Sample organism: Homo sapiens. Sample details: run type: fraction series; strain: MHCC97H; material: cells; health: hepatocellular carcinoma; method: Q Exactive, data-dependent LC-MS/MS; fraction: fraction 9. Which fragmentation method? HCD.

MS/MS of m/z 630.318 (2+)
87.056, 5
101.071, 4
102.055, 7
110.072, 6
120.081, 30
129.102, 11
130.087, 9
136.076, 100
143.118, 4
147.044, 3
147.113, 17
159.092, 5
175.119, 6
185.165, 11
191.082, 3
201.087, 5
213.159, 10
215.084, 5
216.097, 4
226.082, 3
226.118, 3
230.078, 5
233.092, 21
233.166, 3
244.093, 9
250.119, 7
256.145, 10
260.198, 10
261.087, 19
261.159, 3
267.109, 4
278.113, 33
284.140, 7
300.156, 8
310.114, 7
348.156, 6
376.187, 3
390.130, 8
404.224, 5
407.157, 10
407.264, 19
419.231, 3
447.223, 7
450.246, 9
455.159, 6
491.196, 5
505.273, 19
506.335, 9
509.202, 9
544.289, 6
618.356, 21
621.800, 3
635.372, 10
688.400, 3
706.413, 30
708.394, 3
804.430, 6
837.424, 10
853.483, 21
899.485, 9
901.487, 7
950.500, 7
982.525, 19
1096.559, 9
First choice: YNEFAEVFLK (high)
Formula: C61H86N12O17
Backbone bonds with an ion: 9 of 9
Species: Homo sapiens
Residues the ladder does not order: none
Matched peaks: 87.056 N immonium, 102.055 E immonium, 120.081 F immonium, 129.102 y1-H2O, 130.087 y1-NH3, 136.076 Y immonium, 147.113 y1, 201.087 internal AE, 216.097 internal NE-CO, 226.082 internal NE-H2O, 233.166 internal FL-CO, 244.093 internal NE, 250.119 a2, 260.198 y2, 261.087 b2-NH3, 261.159 internal FL, 278.113 b2, 300.156 internal AEV, 348.156 internal EFA, 376.187 internal EVF, 390.130 b3-NH3, 407.157 b3, 407.264 y3, 447.223 internal FAEV, 506.335 y4, 618.356 y5-NH3, 621.800 precursor-NH3++, 635.372 y5, 688.400 y6-H2O, 706.413 y6, 853.483 y7, 982.525 y8, 1096.559 y9